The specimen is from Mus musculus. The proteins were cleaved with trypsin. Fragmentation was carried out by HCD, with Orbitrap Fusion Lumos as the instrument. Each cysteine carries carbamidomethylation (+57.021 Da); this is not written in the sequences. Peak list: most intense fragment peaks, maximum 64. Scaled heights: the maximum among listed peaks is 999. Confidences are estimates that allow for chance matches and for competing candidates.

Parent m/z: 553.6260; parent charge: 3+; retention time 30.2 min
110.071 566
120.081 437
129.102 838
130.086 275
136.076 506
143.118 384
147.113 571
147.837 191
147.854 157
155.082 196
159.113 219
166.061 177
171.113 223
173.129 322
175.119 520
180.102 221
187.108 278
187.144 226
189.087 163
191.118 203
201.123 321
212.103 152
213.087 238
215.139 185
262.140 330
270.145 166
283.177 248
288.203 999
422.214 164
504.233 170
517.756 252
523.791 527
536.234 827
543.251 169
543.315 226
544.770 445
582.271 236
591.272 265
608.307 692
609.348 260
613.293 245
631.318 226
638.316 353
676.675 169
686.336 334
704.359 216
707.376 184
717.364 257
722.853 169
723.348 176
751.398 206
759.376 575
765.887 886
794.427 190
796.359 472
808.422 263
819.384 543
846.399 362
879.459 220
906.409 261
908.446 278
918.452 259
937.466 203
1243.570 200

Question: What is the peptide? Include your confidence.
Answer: {"KPGTNDYRPVQDLR": "99%"}

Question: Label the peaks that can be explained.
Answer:
175.119,y1
288.203,y2
523.791,y8²⁺
717.364,y12²⁺
765.887,y13²⁺
283.177,b3
613.293,b6
686.336,b12²⁺
136.076,immonium Y

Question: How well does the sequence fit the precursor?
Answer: Compared with the calculated m/z (553.6251), the error amounts to +1.5 ppm.